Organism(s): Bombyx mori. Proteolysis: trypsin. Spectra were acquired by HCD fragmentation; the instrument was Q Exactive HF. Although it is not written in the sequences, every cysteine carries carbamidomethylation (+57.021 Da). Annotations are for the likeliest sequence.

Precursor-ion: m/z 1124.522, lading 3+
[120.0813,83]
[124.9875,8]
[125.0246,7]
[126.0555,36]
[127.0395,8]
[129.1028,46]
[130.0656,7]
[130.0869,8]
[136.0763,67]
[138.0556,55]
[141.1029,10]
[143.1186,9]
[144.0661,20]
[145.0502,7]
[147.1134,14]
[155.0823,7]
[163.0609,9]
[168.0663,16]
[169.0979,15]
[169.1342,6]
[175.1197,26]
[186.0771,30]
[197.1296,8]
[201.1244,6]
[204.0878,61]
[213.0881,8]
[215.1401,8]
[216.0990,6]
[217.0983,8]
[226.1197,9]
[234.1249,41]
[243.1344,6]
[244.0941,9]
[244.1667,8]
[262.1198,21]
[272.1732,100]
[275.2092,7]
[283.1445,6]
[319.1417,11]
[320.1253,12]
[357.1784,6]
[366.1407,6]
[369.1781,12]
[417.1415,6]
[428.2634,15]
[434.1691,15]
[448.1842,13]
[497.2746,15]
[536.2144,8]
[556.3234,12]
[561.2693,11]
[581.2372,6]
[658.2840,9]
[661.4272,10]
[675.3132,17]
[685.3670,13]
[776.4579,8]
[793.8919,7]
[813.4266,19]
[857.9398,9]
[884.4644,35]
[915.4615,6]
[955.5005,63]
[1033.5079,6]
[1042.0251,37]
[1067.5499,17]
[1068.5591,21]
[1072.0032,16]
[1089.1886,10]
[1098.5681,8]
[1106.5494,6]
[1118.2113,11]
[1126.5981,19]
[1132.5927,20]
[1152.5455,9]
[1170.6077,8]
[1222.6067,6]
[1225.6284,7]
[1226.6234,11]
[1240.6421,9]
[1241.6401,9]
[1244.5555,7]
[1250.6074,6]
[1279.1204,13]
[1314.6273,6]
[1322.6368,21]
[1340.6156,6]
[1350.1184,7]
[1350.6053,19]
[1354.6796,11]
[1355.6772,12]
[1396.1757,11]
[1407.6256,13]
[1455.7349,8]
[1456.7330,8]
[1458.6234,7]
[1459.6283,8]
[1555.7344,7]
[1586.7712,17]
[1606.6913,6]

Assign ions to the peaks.
147.1134: y1 +K | 275.2092: y2 +K | 661.4272: y6 | 776.4579: y7 +D | 1132.5927: y11 | 1586.7712: y15 | 793.8919: y15^2+ | 857.9398: y16^2+ +K | 1042.0251: y20^2+ | 1098.5681: y21^2+ +L | 1250.6074: y24^2+ +GSC | 1279.1204: y25^2+ +G | 1322.6368: y26^2+ +S | 1396.1757: y27^2+ +F | 1555.7344: y30^2+ +GDF | 262.1198: b2 +NF | 319.1417: b3 +G | 434.1691: b4 +D | 581.2372: b5 +F | 129.1028: y1-H2O | 130.0869: y1-NH3 | 1033.5079: y20-NH3^2+ | 417.1415: b4-NH3 | 234.1249: a2 | 320.1253: internal FGD | 369.1781: internal PGVD | 497.2746: internal PGVDK | 120.0813: imm. F

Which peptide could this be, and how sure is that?
NFGDFFSGGSCLPGVDKPENNPSGDDVSSLKK (0.99)

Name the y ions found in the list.
y1, y2, y6, y7, y11, y15, y16, y20, y21, y24, y25, y26, y27 and y30.